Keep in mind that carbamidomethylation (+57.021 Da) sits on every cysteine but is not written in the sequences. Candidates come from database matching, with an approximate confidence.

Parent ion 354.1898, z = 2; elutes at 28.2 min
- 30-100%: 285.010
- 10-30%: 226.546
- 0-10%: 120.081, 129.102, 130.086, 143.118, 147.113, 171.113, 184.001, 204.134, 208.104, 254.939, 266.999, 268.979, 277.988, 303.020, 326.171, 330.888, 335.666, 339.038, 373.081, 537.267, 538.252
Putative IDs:
1) GIDAFGK | good
PTMs: none | Chemical formula: C32H50N8O10 | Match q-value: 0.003 | Protein match: DUF1692-domain-containing protein (FOMPIDRAFT_1025000, S8F7A8) | Protein positions: 12-18 | Neutral mass: 706.365 Da | Residues whose order the peaks leave open: G1-I2, D3-F5
Fragment assignments: 143.118 is a2, 120.081 is imm F, 147.113 is y1, 129.102 is y1-18, 130.086 is y1-17, 537.267 is y5, 204.134 is y2, 171.113 is b2

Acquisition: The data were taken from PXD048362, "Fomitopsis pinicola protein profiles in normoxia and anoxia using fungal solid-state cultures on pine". The sample analysed here came from Fomitopsis pinicola. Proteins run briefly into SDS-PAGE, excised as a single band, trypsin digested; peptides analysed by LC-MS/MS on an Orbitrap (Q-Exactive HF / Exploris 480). The digestion used trypsin. For these measurements the instrument was Orbitrap Exploris 480.